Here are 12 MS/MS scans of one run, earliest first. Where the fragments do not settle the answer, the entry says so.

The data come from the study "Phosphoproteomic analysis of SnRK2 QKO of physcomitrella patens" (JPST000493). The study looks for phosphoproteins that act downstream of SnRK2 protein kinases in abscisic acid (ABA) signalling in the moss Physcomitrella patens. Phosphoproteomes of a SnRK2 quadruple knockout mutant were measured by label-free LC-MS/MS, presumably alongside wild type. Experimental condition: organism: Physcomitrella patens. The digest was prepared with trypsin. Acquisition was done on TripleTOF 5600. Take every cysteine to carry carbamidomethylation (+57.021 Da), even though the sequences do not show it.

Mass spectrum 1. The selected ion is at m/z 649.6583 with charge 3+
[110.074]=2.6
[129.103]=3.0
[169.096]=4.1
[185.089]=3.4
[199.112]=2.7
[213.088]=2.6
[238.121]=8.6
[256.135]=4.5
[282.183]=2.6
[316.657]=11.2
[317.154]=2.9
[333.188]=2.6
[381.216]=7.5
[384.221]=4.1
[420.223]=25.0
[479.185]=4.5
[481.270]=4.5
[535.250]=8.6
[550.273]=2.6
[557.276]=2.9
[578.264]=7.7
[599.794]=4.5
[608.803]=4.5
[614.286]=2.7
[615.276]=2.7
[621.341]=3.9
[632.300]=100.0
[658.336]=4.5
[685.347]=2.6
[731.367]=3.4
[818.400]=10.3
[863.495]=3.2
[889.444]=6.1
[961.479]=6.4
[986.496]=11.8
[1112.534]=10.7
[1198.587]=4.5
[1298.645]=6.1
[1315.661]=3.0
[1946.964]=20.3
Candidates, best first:
  TPS[+79.9663]LVKPSAPASVPDSTGR	0.50
  T[+79.9663]PSLVKPSAPASVPDSTGR	0.50
Positional isomers that this scan does not fully resolve.
Ions assigned (best match):
- y3, 333.188
- y4, 420.223
- y5, 535.250
- y6, 632.300
- y6++, 316.657
- y7, 731.367
- y8, 818.400
- y9, 889.444
- y10, 986.496
- y14++, 685.347
- b4, 479.185
- b5, 578.264
- b9, 961.479
- b12++, 608.803
- b13, 1315.661
- b13++, 658.336
- y6-H2O, 614.286
- y6-NH3, 615.276
- b4-H3PO4, 381.216
- b9-H3PO4, 863.495
- b11-NH3, 1112.534
- b12-H2O, 1198.587
- b12-H2O++, 599.794
- b13-NH3, 1298.645
- precursor, 1946.964
- int AP, 169.096
- int PD, 213.088

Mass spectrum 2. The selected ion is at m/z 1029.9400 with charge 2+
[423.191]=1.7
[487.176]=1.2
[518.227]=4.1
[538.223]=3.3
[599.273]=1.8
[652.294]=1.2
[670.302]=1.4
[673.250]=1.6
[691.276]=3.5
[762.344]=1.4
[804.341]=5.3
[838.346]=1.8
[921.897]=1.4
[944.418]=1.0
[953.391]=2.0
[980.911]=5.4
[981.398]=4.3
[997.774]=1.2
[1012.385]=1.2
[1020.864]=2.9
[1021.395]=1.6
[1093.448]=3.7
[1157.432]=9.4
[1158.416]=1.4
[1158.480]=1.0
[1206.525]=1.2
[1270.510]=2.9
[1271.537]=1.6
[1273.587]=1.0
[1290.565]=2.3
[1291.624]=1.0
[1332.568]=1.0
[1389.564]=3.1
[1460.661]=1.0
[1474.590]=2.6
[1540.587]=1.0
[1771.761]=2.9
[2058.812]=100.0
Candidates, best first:
  SEAPDVAGTEELSSES[+79.9663]GSVK	0.20
  SEAPDVAGTEELSSESGS[+79.9663]VK	0.20
  SEAPDVAGTEELSS[+79.9663]ESGSVK	0.20
  SEAPDVAGTEELS[+79.9663]SESGSVK	0.20
  none of these	0.20
Positional isomers that this scan does not fully resolve.
Ions assigned (best match):
- y12, 1332.568
- y13, 1389.564
- y17, 1771.761
- y18++, 921.897
- b6, 599.273
- b7, 670.302
- y13-H3PO4, 1291.624
- b7-H2O, 652.294

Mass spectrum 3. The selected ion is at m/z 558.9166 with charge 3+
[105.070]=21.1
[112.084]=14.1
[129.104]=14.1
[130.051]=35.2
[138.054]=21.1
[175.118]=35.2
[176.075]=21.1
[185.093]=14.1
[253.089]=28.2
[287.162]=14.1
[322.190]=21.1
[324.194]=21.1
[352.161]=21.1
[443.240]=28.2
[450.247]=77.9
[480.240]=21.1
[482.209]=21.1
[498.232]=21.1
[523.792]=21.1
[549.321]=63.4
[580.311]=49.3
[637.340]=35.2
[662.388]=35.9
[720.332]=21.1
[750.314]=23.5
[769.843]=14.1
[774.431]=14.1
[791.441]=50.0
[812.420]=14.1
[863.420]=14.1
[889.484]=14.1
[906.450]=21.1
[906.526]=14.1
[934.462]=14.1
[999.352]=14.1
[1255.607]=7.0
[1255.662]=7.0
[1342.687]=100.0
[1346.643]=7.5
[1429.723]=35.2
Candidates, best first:
  M[+15.9949]S[+79.9663]SNPRDELVQFR	0.60
  M[+15.9949]SS[+79.9663]NPRDELVQFR	0.40
Positional isomers that this scan does not fully resolve.
Ions assigned (best match):
- y1, 175.118
- y2, 322.190
- y3, 450.247
- y4, 549.321
- y5, 662.388
- y6, 791.441
- y9++, 580.311
- y10++, 637.340
- y10-H2O, 1255.662
- y11-H2O, 1342.687
- y12-H3PO4, 1429.723
- int PRDE, 498.232

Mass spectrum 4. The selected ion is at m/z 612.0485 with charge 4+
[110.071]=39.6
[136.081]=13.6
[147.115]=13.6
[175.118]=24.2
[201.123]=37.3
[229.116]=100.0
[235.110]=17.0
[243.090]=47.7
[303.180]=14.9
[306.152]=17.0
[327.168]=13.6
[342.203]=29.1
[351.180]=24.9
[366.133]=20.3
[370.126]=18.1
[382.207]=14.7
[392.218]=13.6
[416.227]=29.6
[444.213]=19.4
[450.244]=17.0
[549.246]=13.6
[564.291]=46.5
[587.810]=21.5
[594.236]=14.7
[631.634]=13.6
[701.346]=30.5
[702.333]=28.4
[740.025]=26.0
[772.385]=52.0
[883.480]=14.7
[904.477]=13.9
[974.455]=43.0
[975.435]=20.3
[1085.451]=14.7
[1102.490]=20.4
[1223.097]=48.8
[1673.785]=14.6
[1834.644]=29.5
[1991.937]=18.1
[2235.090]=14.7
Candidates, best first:
  IDLLVDRTS[+79.9663]HLQSDAHNFQR	0.70
  IDLLVDRT[+79.9663]SHLQSDAHNFQR	0.25
Positional isomers that this scan does not fully resolve.
Ions assigned (best match):
- y1, 175.118
- y2, 303.180
- y3, 450.244
- y4, 564.291
- y5, 701.346
- y5++, 351.180
- y6, 772.385
- y7++, 444.213
- y8, 974.455
- y9, 1102.490
- b2, 229.116
- b3, 342.203
- b14, 1673.785
- a2, 201.123
- immonium H, 110.071

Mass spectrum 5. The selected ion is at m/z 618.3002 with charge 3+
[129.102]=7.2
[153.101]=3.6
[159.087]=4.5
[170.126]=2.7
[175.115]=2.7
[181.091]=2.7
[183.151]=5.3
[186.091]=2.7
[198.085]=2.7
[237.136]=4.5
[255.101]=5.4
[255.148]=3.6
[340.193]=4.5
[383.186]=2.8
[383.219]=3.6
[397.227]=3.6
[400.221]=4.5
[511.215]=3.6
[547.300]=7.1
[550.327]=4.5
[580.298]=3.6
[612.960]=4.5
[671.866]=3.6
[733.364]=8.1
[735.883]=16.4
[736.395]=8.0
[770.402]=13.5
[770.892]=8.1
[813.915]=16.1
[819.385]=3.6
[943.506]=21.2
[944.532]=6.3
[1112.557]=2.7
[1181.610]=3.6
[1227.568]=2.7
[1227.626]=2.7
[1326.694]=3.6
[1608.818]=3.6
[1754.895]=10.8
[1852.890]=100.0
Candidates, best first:
  KSS[+79.9663]GAGADRPLWFPGAR	0.98
Mass error: +0.3 ppm
Ions assigned:
- y1, 175.115
- y5, 547.300
- y6, 733.364
- y8, 943.506
- y12++, 671.866
- y14++, 735.883
- y15++, 819.385
- y15-H3PO4++, 770.402
- y16-H3PO4++, 813.915
- precursor, 1852.890

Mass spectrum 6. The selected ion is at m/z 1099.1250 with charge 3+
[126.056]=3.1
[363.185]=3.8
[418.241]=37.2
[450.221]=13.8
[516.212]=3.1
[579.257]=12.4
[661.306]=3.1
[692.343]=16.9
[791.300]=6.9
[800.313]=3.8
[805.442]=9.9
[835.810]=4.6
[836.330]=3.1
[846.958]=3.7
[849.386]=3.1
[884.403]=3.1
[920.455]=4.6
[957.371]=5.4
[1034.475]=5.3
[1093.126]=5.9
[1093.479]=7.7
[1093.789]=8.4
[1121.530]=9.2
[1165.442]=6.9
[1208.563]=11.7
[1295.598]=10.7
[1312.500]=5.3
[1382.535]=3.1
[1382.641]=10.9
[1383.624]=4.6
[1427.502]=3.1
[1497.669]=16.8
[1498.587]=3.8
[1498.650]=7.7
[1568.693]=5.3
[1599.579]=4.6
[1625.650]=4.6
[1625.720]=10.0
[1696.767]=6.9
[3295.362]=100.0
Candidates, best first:
  S[+79.9663]M[+15.9949]QSTKYDGAFDTAAGADSSSSNDILESTDK	0.45
  SM[+15.9949]QS[+79.9663]TKYDGAFDTAAGADSSSSNDILESTDK	0.30
  SM[+15.9949]QSTKY[+79.9663]DGAFDTAAGADSSSSNDILESTDK	0.20
Positional isomers that this scan does not fully resolve.
Ions assigned (best match):
- y3, 363.185
- y4, 450.221
- y5, 579.257
- y6, 692.343
- y7, 805.442
- y8, 920.455
- y10, 1121.530
- y11, 1208.563
- y12, 1295.598
- y13, 1382.641
- y14, 1497.669
- y15, 1568.693
- y16, 1625.720
- y17, 1696.767
- y18++, 884.403
- y27++, 1383.624
- b10, 1165.442
- b11, 1312.500
- b12, 1427.502
- b14, 1599.579
- b14++, 800.313
- b15++, 835.810
- b18++, 957.371
- b6-H3PO4, 661.306
- b14-H2O++, 791.300
- precursor-H2O+++, 1093.126
- precursor, 3295.362

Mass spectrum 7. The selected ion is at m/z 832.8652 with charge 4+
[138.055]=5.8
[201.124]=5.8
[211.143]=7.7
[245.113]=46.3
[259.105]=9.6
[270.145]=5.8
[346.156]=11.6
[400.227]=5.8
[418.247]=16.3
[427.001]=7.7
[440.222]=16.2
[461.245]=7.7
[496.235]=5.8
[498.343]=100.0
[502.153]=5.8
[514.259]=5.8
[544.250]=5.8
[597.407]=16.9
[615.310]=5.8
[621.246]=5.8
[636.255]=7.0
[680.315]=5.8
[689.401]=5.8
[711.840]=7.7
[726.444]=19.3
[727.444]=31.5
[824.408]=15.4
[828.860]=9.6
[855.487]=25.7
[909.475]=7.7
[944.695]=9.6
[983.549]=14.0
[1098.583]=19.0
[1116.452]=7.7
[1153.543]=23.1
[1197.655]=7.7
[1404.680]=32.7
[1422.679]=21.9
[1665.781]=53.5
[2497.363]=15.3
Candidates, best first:
  TLRDEGQHM[+15.9949]EGDFS[+79.9663]DSETVDQEEVPLIR	0.40
  TLRDEGQHM[+15.9949]EGDFSDS[+79.9663]ETVDQEEVPLIR	0.35
  TLRDEGQHM[+15.9949]EGDFSDSET[+79.9663]VDQEEVPLIR	0.10
  none of these	0.15
Positional isomers that this scan does not fully resolve.
Ions assigned (best match):
- y4, 498.343
- y5, 597.407
- y6, 726.444
- y7, 855.487
- y8, 983.549
- y9, 1098.583
- y10, 1197.655
- b5, 615.310
- int LRDE, 514.259

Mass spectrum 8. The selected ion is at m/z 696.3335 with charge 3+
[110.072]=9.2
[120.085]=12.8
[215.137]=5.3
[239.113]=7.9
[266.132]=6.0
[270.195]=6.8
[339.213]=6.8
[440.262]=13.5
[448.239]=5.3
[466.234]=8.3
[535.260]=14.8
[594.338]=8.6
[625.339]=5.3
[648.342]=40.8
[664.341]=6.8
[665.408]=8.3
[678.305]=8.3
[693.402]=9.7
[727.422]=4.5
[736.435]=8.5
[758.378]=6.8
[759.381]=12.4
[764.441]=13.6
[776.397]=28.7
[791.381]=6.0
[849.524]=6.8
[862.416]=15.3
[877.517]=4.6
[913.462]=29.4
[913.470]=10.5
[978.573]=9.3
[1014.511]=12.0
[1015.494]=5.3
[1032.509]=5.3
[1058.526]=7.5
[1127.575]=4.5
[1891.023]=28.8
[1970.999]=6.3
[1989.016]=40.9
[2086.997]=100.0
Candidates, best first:
  RLS[+79.9663]TPGVALTHQLS[+79.9663]FGSR	0.40
  RLST[+79.9663]PGVALTHQLS[+79.9663]FGSR	0.35
  RLS[+79.9663]TPGVALTHQLSFGS[+79.9663]R	0.10
  RLST[+79.9663]PGVALTHQLSFGS[+79.9663]R	0.10
Positional isomers that this scan does not fully resolve.
Ions assigned (best match):
- y4, 466.234
- b2, 270.195
- b7, 791.381
- b8, 862.416
- y4-H2O, 448.239
- y5-H3PO4, 535.260
- y6-H3PO4, 648.342
- y7-H3PO4, 776.397
- y8-H3PO4, 913.462
- y9-H3PO4, 1014.511
- y10-H3PO4, 1127.575
- b3-H3PO4, 339.213
- b4-H3PO4, 440.262
- b6-H3PO4, 594.338
- b7-H3PO4, 693.402
- b8-H3PO4, 764.441
- b9-H3PO4, 877.517
- b10-H3PO4, 978.573
- b10-H2O, 1058.526
- precursor, 2086.997
- int TH, 239.113
- immonium H, 110.072

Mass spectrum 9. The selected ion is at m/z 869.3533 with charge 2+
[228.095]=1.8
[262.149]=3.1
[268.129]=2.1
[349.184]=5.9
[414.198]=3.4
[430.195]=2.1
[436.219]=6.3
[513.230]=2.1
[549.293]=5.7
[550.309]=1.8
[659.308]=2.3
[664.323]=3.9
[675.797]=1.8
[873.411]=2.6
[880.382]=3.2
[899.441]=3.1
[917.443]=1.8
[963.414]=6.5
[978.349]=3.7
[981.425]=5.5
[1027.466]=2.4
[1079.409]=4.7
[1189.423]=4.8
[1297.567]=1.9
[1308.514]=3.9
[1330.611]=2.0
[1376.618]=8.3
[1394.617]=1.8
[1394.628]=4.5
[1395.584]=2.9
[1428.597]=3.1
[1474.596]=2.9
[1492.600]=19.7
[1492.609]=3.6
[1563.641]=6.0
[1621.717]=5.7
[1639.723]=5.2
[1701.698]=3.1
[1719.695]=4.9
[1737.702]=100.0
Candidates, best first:
  SSAPSTQTS[+79.9663]M[+15.9949]DLSSSR	0.95
Mass error: -0.2 ppm
Ions assigned:
- y2, 262.149
- y3, 349.184
- y4, 436.219
- y5, 549.293
- y6, 664.323
- y8, 978.349
- y9, 1079.409
- y11, 1308.514
- y13, 1492.600
- y14, 1563.641
- b5, 430.195
- b7, 659.308
- b11, 1189.423
- y8-H3PO4, 880.382
- y9-H3PO4, 981.425
- y12-H3PO4, 1297.567
- y13-H3PO4, 1394.617
- y13-CH4SO, 1428.597
- y13-H2O, 1474.596
- b3-H2O, 228.095
- b6-H2O, 513.230
- precursor, 1737.702
- int PSTQ, 414.198

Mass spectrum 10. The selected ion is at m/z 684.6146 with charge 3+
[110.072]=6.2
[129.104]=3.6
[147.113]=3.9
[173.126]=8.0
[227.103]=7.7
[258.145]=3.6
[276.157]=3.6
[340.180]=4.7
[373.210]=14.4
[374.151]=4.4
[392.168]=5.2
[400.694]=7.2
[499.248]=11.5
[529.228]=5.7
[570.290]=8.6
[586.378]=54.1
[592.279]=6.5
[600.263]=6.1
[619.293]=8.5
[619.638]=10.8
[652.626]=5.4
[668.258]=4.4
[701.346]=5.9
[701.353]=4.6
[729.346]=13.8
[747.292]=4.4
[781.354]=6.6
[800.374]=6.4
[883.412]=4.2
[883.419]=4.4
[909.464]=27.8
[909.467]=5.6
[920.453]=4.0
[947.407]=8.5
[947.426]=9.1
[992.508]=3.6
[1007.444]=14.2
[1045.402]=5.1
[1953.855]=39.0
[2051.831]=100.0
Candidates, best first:
  TVS[+79.9663]HGQHAM[+15.9949]PELAGS[+79.9663]PEK	0.60
  T[+79.9663]VSHGQHAM[+15.9949]PELAGS[+79.9663]PEK	0.40
Positional isomers that this scan does not fully resolve.
Ions assigned (best match):
- y1, 147.113
- y2, 276.157
- y3, 373.210
- y6, 668.258
- y7, 781.354
- y9, 1007.444
- b9, 1045.402
- y1-H2O, 129.104
- y2-H2O, 258.145
- y5-H3PO4, 499.248
- y6-H3PO4, 570.290
- y9-H3PO4, 909.467
- b6-H3PO4, 592.279
- b7-H3PO4, 729.346
- b8-H3PO4, 800.374
- b8-H3PO4++, 400.694
- b9-H3PO4, 947.407
- a2, 173.126
- precursor, 2051.831
- immonium H, 110.072

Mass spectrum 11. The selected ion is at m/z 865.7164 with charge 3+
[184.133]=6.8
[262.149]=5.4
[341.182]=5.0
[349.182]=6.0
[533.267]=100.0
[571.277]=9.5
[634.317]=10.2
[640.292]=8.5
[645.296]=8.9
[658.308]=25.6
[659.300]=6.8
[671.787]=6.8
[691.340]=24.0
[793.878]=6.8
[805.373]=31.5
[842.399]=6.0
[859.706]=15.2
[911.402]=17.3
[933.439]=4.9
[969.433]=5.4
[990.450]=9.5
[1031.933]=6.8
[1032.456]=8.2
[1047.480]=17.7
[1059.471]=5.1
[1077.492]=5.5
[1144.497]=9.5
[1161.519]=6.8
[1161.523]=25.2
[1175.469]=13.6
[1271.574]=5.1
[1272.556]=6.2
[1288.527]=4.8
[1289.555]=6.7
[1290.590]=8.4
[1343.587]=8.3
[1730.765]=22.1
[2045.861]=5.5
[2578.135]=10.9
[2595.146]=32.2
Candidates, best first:
  TPAATESPSS[+79.9663]PSLQNGGQNGTPSSSR	0.90
  TPAATESPS[+79.9663]SPSLQNGGQNGTPSSSR	0.05
Positional isomers that this scan does not fully resolve.
Mass error: +1.1 ppm
Ions assigned (best match):
- y2, 262.149
- y3, 349.182
- y5, 533.267
- y6, 634.317
- y7, 691.340
- y8, 805.373
- y9, 933.439
- y10, 990.450
- y11, 1047.480
- y12, 1161.523
- y13++, 645.296
- y16++, 793.878
- y19++, 969.433
- b4, 341.182
- b6, 571.277
- b7, 658.308
- b9, 842.399
- y12-NH3, 1144.497
- y13-H2O, 1271.574
- y13-NH3, 1272.556
- b7-H2O, 640.292
- b10-H3PO4, 911.402
- b12-H2O, 1175.469
- b13-H2O, 1288.527
- b21-NH3, 2045.861
- precursor-H2O+++, 859.706
- precursor, 2595.146

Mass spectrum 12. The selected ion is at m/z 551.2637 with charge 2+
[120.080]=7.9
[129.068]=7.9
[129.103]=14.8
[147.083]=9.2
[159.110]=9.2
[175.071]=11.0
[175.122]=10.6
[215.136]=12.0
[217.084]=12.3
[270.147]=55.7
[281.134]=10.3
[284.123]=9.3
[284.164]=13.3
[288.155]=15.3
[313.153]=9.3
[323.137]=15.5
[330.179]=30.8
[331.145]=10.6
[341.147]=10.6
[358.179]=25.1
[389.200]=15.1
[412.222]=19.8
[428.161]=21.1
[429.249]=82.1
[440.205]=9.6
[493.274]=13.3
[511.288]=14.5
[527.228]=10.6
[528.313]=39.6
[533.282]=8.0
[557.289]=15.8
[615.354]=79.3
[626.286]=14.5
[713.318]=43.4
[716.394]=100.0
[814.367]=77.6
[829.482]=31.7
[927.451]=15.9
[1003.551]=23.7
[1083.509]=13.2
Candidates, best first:
  SSLTSVVS[+79.9663]NK	0.99
Mass error: +1.2 ppm
Ions assigned:
- y3, 428.161
- y4, 527.228
- y5, 626.286
- y6, 713.318
- y7, 814.367
- y8, 927.451
- b2, 175.071
- b3, 288.155
- b4, 389.200
- y1-H2O, 129.103
- y3-H3PO4, 330.179
- y4-H3PO4, 429.249
- y5-H3PO4, 528.313
- y6-H3PO4, 615.354
- y7-H3PO4, 716.394
- y8-H3PO4, 829.482
- b3-H2O, 270.147
- b6-H2O, 557.289